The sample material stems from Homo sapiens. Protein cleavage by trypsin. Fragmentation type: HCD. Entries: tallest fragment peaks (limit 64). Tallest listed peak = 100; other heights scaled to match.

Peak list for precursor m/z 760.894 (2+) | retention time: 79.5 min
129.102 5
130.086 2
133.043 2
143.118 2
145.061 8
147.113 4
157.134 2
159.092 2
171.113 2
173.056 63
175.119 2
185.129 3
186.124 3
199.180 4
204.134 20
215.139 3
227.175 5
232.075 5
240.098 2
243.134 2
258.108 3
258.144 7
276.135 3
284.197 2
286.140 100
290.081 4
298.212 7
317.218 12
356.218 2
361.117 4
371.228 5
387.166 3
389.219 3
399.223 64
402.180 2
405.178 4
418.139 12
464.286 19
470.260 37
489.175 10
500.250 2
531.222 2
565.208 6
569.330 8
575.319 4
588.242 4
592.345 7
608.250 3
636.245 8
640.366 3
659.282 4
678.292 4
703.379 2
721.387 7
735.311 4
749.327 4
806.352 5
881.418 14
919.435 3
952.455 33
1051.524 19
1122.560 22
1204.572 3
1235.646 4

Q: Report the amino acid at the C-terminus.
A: K, that is, lysine.

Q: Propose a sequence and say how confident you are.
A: (carb)-ELLAVAC(cam)EQFLGK
How sure: 0.99
Lower-ranked matches: none in contention

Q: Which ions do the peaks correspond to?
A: 147.113 -> y1 +K | 204.134 -> y2 +G | 317.218 -> y3 +L | 464.286 -> y4 +F | 592.345 -> y5 +Q | 721.387 -> y6 +E | 881.418 -> y7 +C(cam) | 952.455 -> y8 +A | 1051.524 -> y9 +V | 1122.560 -> y10 +A | 1235.646 -> y11 +L | 173.056 -> b1 +(carb)-E | 286.140 -> b2 +L | 399.223 -> b3 +L | 470.260 -> b4 +A | 569.330 -> b5 +V | 640.366 -> b6 +A | 1204.572 -> b10 | 129.102 -> y1-H2O | 130.086 -> y1-NH3 | 186.124 -> y2-H2O | 575.319 -> y5-NH3 | 703.379 -> y6-H2O | 145.061 -> a1 | 258.144 -> a2 | 371.228 -> a3 | 143.118 -> internal AV-CO | 157.134 -> internal LA-CO | 171.113 -> internal AV | 185.129 -> internal LA | 199.180 -> internal LL-CO | 227.175 -> internal LL | 232.075 -> internal AC(cam) | 240.098 -> internal EQ-H2O | 258.108 -> internal EQ | 276.135 -> internal QF | 284.197 -> internal LAV | 290.081 -> internal C(cam)E | 298.212 -> internal LLA | 361.117 -> internal AC(cam)E | 387.166 -> internal EQF-H2O | 389.219 -> internal QFL | 402.180 -> internal AVAC(cam) | 405.178 -> internal EQF | 418.139 -> internal C(cam)EQ | 489.175 -> internal AC(cam)EQ | 565.208 -> internal C(cam)EQF | 133.043 -> immonium C(cam)

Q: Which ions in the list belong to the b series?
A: b1, b2, b3, b4, b5, b6 and b10.